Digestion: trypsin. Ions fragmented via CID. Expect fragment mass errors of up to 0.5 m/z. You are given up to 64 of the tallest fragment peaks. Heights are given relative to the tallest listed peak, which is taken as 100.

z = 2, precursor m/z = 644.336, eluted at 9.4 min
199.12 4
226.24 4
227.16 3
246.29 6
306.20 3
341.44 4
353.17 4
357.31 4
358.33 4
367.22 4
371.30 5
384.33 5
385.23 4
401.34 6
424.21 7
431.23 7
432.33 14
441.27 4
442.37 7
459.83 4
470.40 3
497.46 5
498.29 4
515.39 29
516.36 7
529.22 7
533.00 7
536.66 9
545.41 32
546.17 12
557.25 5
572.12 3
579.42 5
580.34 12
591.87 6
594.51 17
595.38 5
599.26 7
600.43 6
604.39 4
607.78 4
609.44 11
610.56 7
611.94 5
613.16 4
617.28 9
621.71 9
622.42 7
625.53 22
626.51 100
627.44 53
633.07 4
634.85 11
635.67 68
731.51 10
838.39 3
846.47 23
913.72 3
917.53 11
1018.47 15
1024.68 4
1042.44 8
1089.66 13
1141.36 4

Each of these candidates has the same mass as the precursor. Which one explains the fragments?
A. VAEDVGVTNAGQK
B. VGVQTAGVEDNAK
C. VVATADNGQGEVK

C: VVATADNGQGEVK. Matched fragment ions of the b and y series: 2 for A, 5 for B and 17 for C.

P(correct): 0.90
Annotation: 199.12 b(2), 246.29 y(2), 353.17 b(4)-18, 371.30 b(4), 432.33 y(4), 442.37 b(5), 545.41 y(11)^2, 557.25 b(6), 617.28 y(6), 635.67 precursor-18^2, 731.51 y(7), 838.39 b(9)-18, 846.47 y(8), 917.53 y(9), 1018.47 y(10), 1024.68 b(11)-18, 1042.44 b(11), 1089.66 y(11)